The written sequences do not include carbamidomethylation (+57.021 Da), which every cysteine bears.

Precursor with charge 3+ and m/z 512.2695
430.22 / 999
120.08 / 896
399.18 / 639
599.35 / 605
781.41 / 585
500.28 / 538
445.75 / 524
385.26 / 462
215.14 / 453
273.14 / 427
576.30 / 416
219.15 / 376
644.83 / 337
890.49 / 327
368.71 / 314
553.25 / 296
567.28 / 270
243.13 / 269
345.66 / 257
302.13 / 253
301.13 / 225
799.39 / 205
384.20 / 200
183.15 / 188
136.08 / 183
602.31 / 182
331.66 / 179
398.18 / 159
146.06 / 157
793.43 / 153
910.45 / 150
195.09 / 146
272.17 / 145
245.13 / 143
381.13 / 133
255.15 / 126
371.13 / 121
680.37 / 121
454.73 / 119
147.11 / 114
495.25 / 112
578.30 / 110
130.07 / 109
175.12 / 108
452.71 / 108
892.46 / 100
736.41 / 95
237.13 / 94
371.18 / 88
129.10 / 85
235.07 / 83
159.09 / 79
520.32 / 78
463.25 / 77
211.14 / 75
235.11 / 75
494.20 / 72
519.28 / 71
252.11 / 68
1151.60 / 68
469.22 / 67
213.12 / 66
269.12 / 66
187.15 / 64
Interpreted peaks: {"imm F": 120.08, "y(1)": 175.12, "int LP-CO": 183.15, "int HG": 195.09, "int LP": 211.14, "a(2)": 219.15, "int VH": 237.13, "int FP": 245.13, "int HGG": 252.11, "y(2)-NH3": 255.15, "y(2)": 272.17, "y(6)²⁺": 368.71, "b(3)": 384.20, "y(3)": 385.26, "y(12)³⁺": 430.22, "y(8)²⁺": 445.75, "y(13)³⁺": 463.25, "y(4)": 500.28, "y(9)²⁺": 519.28, "y(11)²⁺": 576.30, "y(5)": 599.35, "y(12)²⁺": 644.83, "y(6)": 736.41, "y(7)": 793.43, "b(8)": 799.39, "y(8)": 890.49, "y(11)": 1151.60}
Proposed peptides:
1. FVHGGFPGHVDLPR | 99%
Chemical formula: C72H103N21O17; Calculated mass: 1533.7841 Da; Share of listed intensity explained: 54%; Bond coverage: 12 of 13; Order taken from the database: none

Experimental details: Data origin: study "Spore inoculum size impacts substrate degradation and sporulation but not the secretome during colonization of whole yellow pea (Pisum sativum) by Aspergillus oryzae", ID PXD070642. Species listed for the study: Lathyrus oleraceus and Aspergillus oryzae RIB40. Conditions of this sample: material: aqueous extract of colonized pea; time: 7 days; medium: whole yellow pea (solid-state fermentation). Enzyme used for proteolysis: trypsin. Instrument of acquisition: Orbitrap Exploris 480.